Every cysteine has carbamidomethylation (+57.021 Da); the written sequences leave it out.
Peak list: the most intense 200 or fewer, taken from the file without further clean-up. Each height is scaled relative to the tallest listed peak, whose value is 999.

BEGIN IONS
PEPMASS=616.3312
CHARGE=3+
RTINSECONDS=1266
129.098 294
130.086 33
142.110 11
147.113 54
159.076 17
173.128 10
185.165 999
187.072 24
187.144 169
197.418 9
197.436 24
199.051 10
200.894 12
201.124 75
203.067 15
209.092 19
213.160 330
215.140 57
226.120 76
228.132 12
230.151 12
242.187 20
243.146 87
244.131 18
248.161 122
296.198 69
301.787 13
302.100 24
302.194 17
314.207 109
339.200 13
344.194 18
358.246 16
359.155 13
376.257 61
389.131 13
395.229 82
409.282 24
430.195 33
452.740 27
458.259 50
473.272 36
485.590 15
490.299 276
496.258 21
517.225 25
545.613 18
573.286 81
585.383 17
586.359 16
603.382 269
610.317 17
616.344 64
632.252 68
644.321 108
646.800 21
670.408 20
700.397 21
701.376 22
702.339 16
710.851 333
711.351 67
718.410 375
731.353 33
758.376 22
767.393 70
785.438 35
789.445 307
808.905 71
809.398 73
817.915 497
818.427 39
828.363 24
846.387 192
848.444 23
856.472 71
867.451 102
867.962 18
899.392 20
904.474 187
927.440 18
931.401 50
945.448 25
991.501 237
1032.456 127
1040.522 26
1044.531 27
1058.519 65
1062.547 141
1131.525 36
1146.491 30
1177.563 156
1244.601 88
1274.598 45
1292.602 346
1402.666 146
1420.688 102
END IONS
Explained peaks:
y1-NH3 130.086
y1 147.113
a2 187.144
b2 215.140
y2-H2O 244.131
b3-H2O 296.198
b3 314.207
y8²⁺ 496.258
precursor-H2O³⁺ 610.317
y12-NH3²⁺ 701.376
y13-H2O²⁺ 758.376
y13²⁺ 767.393
b7 785.438
b8 856.472
y15²⁺ 867.451
y8 991.501
y9-H2O 1044.531
y9 1062.547
Interpretation: ITVDDLKAMFKHSVDK [probable]
PTMs: none; Calculated mass: 1845.9659 Da; Mass error: +3.2 ppm; Cleavages seen: 6 of 15; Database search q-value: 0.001; From protein: Hsp70 protein (SMACR_08182, A0A8S8ZNT1); Location: 468-483; Organism: Sordaria macrospora; Neutral mass: 1845.972 Da; Order not fixed by the main ion series: D4-K7, M9-D15

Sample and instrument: Source organism: Sordaria macrospora. Recorded for this sample: strain: R19027 (wild type); genotype: wild type; genome: PRJNA391581; material: mycelium; time: 7 days; medium: BMM liquid medium; method: trypsin digestion, pH 8. Enzyme used for proteolysis: trypsin.